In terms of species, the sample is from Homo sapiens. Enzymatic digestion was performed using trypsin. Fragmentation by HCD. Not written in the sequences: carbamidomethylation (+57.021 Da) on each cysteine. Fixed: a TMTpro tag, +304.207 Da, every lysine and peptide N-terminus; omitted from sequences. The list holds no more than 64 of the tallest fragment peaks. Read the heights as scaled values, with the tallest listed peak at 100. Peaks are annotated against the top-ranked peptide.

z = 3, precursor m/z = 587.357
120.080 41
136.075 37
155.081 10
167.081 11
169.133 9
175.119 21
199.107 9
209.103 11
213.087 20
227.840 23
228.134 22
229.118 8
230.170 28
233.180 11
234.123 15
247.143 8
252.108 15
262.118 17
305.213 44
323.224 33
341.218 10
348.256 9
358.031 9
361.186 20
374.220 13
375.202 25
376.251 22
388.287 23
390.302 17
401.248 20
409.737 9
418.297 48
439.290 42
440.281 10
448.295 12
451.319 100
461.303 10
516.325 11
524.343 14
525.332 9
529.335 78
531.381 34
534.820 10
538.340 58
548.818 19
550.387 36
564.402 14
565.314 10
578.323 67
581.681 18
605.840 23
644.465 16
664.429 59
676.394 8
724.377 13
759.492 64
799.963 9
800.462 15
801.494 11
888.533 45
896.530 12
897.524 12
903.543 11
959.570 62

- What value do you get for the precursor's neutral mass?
  Taking the proton mass 1.00728 off the m/z and then multiplying by 3 gives 1759.049 Da.

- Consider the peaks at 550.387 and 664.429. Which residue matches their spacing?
  With a residue mass of 114.043, asparagine (N) matches the gap of 114.042.

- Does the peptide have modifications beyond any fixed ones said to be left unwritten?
  No, none to report.

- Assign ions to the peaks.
  451.319,y1
550.387,y2
664.429,y3
801.494,y4
401.248,y4^2
418.297,b1
531.381,b2
644.465,b3
759.492,b4
888.533,b5
959.570,b6
548.818,b7^2
605.840,b8^2
390.302,a1
581.681,prec-NH3^3
305.213,tag ion

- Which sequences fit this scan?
  * IILDEAHNVK - almost certain

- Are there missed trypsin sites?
  No missed sites.